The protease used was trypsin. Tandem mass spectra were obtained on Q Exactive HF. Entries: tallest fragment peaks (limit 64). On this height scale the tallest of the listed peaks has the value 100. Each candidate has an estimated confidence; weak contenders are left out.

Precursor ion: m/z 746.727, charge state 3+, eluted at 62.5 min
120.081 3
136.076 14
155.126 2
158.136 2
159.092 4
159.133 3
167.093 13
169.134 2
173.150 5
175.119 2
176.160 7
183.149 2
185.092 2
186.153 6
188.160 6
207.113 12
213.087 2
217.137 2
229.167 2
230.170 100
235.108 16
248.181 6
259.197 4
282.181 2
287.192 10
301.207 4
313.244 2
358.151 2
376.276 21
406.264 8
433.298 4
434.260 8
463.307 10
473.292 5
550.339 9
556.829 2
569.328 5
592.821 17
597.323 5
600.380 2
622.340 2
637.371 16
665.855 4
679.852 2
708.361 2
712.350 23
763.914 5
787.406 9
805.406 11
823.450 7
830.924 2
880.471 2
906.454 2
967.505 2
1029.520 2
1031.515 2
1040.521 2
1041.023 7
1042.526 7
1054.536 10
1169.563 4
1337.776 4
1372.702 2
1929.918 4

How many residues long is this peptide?
Residues: 14.

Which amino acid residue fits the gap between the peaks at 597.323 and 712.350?
The match is aspartate (D): gap 115.027, residue mass 115.027.

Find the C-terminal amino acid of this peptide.
Lysine, symbol K.

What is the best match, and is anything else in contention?
* (tmt)-GFYDK(tmt)DSSGWSSSK(tmt), 99%

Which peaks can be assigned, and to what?
m/z 120.081: imm. F
m/z 136.076: imm. Y
m/z 159.092: imm. W
m/z 230.170: cleaved tag
m/z 259.197: a1
m/z 287.192: b1
m/z 376.276: y1
m/z 406.264: a2
m/z 434.260: b2
m/z 463.307: y2
m/z 473.292: int(DK(tmt))
m/z 550.339: y3
m/z 569.328: a3
m/z 592.821: b6²⁺
m/z 597.323: b3
m/z 637.371: y4
m/z 679.852: b8²⁺
m/z 708.361: b9²⁺
m/z 712.350: b4
m/z 763.914: y10²⁺
m/z 823.450: y5
m/z 880.471: y6
m/z 967.505: y7
m/z 1054.536: y8
m/z 1169.563: y9

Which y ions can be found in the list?
y1, y2, y3, y4, y5, y6, y7, y8, y9 and y10.